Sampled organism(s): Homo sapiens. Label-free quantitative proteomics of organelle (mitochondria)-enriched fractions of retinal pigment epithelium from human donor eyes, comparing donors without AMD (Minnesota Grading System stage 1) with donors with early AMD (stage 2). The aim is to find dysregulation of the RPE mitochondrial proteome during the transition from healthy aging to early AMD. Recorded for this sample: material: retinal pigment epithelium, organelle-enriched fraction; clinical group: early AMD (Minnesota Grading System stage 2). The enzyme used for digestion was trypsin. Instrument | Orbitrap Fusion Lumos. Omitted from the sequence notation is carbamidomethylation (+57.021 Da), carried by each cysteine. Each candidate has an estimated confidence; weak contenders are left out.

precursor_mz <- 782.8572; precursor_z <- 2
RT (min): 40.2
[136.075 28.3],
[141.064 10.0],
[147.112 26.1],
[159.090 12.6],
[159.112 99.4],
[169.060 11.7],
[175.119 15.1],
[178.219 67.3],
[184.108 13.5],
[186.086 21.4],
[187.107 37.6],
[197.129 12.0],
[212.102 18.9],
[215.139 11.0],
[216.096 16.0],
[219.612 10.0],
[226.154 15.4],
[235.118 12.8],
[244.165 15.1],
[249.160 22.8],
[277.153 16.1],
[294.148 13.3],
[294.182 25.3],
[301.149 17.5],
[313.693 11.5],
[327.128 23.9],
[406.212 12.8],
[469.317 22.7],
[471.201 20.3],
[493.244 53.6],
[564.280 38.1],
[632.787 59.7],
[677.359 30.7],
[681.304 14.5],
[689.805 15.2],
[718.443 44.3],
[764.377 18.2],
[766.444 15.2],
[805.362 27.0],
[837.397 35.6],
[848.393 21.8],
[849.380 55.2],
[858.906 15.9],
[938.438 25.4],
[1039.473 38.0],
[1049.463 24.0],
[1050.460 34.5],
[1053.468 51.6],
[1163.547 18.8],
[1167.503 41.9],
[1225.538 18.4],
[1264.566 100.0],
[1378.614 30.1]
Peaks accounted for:
147.11 y1
406.21 y3
493.24 y4
564.28 y5
677.36 y6
837.40 y7
938.44 y8
1053.47 y9
1167.50 y10
1264.57 y11
632.79 y11++
1378.61 y12
689.81 y12++
187.11 b2
301.15 b3
681.30 y12-NH3++
159.11 a2
184.11 internal-NP-CO
212.10 internal-NP
327.13 internal-PND
Top hit: SVNPNDTCLASCVK, confident
Modifications: only the fixed ones
Elemental formula: C62H105N19O24S2
Mass error: -1.5 ppm
Matched intensity: 51%
Bond coverage: 11 of 13
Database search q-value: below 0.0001
Protein match: Tetraspanin-13 (TSPAN13, O95857)
Residues: 133-146
Species: Homo sapiens
Observed mass: 1563.700 Da
Stretches of unproven order: S1-V2, C12-V13